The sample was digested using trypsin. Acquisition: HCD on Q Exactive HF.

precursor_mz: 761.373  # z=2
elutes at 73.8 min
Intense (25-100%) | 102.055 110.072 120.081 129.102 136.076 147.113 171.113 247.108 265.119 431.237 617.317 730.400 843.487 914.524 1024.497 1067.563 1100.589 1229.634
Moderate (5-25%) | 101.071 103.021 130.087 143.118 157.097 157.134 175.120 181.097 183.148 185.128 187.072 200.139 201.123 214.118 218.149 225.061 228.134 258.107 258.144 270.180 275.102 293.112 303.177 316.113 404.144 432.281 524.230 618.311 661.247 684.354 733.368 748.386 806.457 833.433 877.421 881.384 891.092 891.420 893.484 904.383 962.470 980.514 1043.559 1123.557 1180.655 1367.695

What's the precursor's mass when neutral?
1520.731 Da [(m/z − 1.00728) × 2].

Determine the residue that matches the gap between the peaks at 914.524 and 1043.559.
The difference is 129.035, which corresponds to glutamate (E), residue mass 129.043.

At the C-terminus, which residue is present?
It is arginine (R).

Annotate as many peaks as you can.
101.07: immonium Q, 102.06: a1+, 136.08: immonium Y, 157.13: internal AI-CO, 175.12: y1+, 185.13: internal AI, 187.07: internal EG, 258.11: internal GEA, 265.12: a2+, 275.10: b2-H2O+, 293.11: b2+, 303.18: y2+, 316.11: internal EGE, 404.14: b3-H2O+, 431.24: y3+, 617.32: y4+, 661.25: b6-H2O+, 730.40: y5+, 843.49: y6+, 914.52: y7+, 1043.56: y8+, 1100.59: y9+, 1229.63: y10+

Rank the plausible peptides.
EYEGEAILWQQR
Chance of being right: 99%